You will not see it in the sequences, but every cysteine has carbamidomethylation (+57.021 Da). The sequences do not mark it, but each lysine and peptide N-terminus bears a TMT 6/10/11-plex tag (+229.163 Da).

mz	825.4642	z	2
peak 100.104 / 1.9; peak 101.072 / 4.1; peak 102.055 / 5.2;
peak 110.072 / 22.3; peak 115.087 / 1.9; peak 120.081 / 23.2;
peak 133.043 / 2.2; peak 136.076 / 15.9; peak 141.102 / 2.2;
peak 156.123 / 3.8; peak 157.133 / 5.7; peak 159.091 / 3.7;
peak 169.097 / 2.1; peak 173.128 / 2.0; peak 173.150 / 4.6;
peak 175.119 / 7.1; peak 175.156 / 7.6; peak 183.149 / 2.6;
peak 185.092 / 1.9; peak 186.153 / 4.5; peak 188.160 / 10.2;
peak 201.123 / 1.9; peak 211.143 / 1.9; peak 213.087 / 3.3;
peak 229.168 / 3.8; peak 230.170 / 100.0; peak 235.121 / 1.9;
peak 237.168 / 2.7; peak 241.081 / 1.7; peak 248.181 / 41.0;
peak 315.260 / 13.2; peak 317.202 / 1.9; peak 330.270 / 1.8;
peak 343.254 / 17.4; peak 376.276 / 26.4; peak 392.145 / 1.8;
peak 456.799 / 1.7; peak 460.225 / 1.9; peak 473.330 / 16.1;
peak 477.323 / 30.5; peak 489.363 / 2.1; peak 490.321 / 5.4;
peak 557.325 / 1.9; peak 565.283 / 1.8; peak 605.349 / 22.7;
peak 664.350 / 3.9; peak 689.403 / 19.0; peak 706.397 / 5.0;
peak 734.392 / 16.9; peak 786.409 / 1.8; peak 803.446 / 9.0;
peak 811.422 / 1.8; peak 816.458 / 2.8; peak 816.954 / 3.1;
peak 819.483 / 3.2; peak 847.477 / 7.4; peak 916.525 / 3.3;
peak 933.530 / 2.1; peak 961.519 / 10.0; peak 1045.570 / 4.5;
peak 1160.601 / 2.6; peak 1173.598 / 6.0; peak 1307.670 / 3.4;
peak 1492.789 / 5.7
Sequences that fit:
- LFDEINPDTK [0.99]
Modifications: only the fixed ones
Elemental formula: C69[13C]8H122N14[15N]2O23
Calculated monoisotopic mass: 1648.9078 Da
Error: +3.7 ppm
Source protein: SERPINA10 protein (SERPINA10, A5PJ69)
Protein positions: 228-237
Observed mass: 1648.914 Da
Order not fixed by the main ion series: P7-D8
Marked peaks: y_1 (376.276) | y_2 (477.323) | y_4 (689.403) | y_5 (803.446) | y_6 (916.525) | y_7 (1045.570) | y_8 (1160.601) | y_9 (1307.670) | b_1 (343.254) | b_2 (490.321) | b_3 (605.349) | b_4 (734.392) | b_5 (847.477) | b_6 (961.519) | b_8 (1173.598) | a_1 (315.260) | a_4 (706.397) | a_5 (819.483) | a_6 (933.530) | precursor-H2O^2+ (816.458) | precursor-NH3^2+ (816.954) | internal-PD-CO (185.092) | internal-PD (213.087) | internal-FDE (392.145) | immonium E (102.055) | immonium F (120.081) | intact tag (230.170)

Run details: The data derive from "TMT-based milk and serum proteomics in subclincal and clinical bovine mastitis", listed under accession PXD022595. Sampled organism(s): Bos taurus. Experimental condition: material: serum. Protein digestion was performed with trypsin. Spectra were acquired on Q Exactive.